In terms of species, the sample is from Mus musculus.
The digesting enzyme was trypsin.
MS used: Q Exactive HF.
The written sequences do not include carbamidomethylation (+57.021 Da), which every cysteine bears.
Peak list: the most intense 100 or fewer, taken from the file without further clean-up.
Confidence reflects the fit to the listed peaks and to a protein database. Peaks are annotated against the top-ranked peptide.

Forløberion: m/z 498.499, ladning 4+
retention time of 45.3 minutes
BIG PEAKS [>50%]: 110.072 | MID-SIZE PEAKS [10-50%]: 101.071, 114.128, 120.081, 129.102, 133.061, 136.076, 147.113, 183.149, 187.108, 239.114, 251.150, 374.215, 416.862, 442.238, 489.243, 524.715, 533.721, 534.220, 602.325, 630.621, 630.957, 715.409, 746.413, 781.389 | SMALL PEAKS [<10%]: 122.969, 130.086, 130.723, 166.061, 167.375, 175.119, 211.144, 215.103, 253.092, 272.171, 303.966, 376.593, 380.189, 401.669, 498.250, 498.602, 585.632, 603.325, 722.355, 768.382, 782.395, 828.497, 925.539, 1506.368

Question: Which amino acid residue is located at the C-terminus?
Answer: It is arginine (R).

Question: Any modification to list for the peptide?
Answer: No reportable modification.

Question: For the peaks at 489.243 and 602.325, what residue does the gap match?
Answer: Here the gap is 113.082, a match for leucine or isoleucine (L/I) with its residue mass of 113.084.

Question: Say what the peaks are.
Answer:
y1 +R: 175.119
y3 +AQ: 374.215
y4 +D: 489.243
y5 +L: 602.325
y6 +L: 715.409
y7 +L: 828.497
y8 +P: 925.539
b2 +HT: 239.114
b9²⁺: 533.721
b9-H2O²⁺: 524.715
int(PL-CO): 183.149
int(PL): 211.144
int(DH): 253.092
immonium Q: 101.071
immonium H: 110.072
b9²⁺ iso1: 534.220
y5 iso1: 603.325

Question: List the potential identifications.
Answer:
  HTPEDHPDHPLLLDAQR, secure

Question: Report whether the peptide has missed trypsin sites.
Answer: Missed cleavages: none.

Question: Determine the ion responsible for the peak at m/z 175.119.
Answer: Ion y1 is the peak at m/z 175.119: the last residue (R), charge 1+.

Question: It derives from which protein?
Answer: Rho guanine nucleotide exchange factor 17 (Arhgef17, Q80U35), residues 1219 to 1235.